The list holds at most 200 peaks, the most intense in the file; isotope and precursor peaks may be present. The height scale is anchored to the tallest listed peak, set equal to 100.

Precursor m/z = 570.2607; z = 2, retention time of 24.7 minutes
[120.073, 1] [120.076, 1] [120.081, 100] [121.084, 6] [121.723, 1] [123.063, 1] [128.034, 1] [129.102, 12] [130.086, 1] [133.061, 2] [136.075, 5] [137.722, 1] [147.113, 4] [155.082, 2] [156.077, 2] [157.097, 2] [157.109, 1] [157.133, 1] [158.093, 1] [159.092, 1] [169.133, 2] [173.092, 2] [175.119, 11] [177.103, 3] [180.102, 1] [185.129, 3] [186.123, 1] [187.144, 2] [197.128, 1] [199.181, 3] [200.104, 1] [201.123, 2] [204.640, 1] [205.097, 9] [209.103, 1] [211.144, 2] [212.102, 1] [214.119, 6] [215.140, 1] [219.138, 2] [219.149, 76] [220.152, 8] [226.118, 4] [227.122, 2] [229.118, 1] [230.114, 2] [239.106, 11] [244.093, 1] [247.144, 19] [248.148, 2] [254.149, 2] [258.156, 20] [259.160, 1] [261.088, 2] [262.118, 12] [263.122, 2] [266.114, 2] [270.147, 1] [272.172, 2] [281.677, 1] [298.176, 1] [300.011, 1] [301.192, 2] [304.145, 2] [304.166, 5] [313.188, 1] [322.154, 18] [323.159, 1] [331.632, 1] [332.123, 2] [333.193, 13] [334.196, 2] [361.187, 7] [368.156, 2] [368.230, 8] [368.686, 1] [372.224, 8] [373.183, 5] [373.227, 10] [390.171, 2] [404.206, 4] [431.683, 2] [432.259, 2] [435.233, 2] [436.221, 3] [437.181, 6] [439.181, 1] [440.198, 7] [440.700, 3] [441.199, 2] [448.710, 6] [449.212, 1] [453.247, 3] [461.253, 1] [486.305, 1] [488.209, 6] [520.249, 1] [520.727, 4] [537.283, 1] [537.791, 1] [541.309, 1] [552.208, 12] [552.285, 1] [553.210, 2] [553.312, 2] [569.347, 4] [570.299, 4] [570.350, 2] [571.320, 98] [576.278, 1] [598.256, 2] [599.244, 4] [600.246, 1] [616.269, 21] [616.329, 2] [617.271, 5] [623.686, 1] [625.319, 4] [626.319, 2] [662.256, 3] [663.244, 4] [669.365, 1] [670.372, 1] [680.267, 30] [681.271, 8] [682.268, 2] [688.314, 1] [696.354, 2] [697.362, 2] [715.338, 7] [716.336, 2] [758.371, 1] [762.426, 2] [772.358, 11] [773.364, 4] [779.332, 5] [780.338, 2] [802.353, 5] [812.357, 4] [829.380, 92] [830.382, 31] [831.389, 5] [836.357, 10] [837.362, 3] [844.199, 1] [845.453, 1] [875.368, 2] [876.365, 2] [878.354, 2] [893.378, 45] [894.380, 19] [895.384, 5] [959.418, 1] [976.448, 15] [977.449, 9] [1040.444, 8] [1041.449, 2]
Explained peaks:
120.081: imm. F
121.084: imm. F isotope
129.102: int GV-CO
157.097: int GV
157.109: y1-H2O+
158.093: y1-NH3+
175.119: y1+
177.103: int FG-CO
205.097: int FG
214.119: int GGV
219.149: a2+
220.152: a2+ isotope
244.093: int QD
247.144: b2+
248.148: b2+ isotope
258.156: y2-CH4SO+
259.160: y2-CH4SO+ isotope
262.118: int FGG
263.122: int FGG isotope
304.145: y2-H2O+
304.166: b3+
322.154: y2+
323.159: y2+ isotope
331.632: y5-H2O++
332.123: y5-NH3++
333.193: a4+
334.196: a4+ isotope
361.187: b4+
373.183: y3-CH4SO+
390.171: y6++
437.181: y3+
488.209: y4-CH4SO+
520.727: y9++
552.208: y4+
553.210: y4+ isotope
616.269: y5-CH4SO+
617.271: y5-CH4SO+ isotope
662.256: y5-H2O+
663.244: y5-NH3+
680.267: y5+
681.271: y5+ isotope
715.338: y6-CH4SO+
716.336: y6-CH4SO+ isotope
772.358: y7-CH4SO+
773.364: y7-CH4SO+ isotope
779.332: y6+
780.338: y6+ isotope
829.380: y8-CH4SO+
830.382: y8-CH4SO+ isotope
831.389: y8-CH4SO+ 2nd isotope
836.357: y7+
837.362: y7+ isotope
875.368: y8-H2O+
876.365: y8-H2O+ isotope
893.378: y8+
894.380: y8+ isotope
895.384: y8+ 2nd isotope
976.448: y9-CH4SO+
977.449: y9-CH4SO+ isotope
1040.444: y9+
1041.449: y9+ isotope
Sequence: VFGGVQDDM(+15.99)R
Assignment confidence: 99%
Modifications: oxidation on M9; Elemental formula: C47H74N14O17S; Monoisotopic mass: 1138.5077 Da; Explained intensity: 70%; Bond coverage: 9 of 9; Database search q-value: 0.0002; Protein match: Aldehyde dehydrogenase X, mitochondrial (ALDH1B1, P30837); Residues: 402-411; Observed mass: 1138.507 Da; Peptide ends: one end was not made by the enzyme

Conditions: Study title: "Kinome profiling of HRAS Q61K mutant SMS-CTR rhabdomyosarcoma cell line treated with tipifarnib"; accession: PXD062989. The sample derives from Homo sapiens. Experimental condition: strain: SMS-CTR; material: rhabdomyosarcoma cell line; genotype: HRAS Q61K mutant; extract: multiplexed kinase inhibitor bead enrichment. Digestion of the proteins employed trypsin. The mass spectrometer used was Q Exactive HF, with HCD as the fragmentation method.